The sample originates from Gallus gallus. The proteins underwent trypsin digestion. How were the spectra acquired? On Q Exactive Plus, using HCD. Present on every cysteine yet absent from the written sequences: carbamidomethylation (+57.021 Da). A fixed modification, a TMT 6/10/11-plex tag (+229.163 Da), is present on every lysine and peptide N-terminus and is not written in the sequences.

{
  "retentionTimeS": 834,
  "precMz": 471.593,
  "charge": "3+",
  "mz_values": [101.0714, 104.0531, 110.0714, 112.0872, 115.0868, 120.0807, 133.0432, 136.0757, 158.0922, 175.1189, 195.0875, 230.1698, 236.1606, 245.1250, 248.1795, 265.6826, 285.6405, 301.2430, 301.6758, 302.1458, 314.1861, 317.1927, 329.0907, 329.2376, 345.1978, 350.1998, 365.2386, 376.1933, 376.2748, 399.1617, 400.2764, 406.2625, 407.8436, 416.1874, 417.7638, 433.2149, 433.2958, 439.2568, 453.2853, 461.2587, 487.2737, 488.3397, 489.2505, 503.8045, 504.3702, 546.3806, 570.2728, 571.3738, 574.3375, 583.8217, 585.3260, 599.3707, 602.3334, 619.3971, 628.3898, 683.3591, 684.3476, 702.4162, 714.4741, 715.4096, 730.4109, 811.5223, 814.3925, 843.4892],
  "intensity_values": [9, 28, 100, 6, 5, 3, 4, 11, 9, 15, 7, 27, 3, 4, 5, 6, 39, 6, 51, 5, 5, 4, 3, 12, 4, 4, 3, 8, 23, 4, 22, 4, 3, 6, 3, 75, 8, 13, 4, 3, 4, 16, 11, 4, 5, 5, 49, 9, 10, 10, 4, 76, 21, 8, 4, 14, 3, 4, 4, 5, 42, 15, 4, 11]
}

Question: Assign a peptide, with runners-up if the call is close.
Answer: VAAQMLHGGGSR (confident, 99%)

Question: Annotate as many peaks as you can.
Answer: 110.07 (immonium H), 599.37 (b(4)), 433.21 (y(5)), 570.27 (y(6)), 730.41 (b(5)), 285.64 (y(6)(2+)), 104.05 (immonium M), 230.17 (intact tag), 400.28 (b(2)), 175.12 (y(1)), 683.36 (y(7)), 329.24 (b(1)), 843.49 (b(6)), 158.09 (y(1)-NH3), 101.07 (immonium Q), 571.37 (a(4)), 376.19 (y(4)), 195.09 (int HG), 112.09 (immonium R-NH3), 301.24 (a(1)), 416.19 (y(5)-NH3), 302.15 (y(3)-NH3), 702.42 (a(5)), 814.39 (y(8)), 245.13 (y(2)-NH3)

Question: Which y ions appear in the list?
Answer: y1, y4, y5, y6, y7 and y8.

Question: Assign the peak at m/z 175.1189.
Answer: Assignment for m/z 175.1189: y(1), i.e. the last residue (R), charge 1+.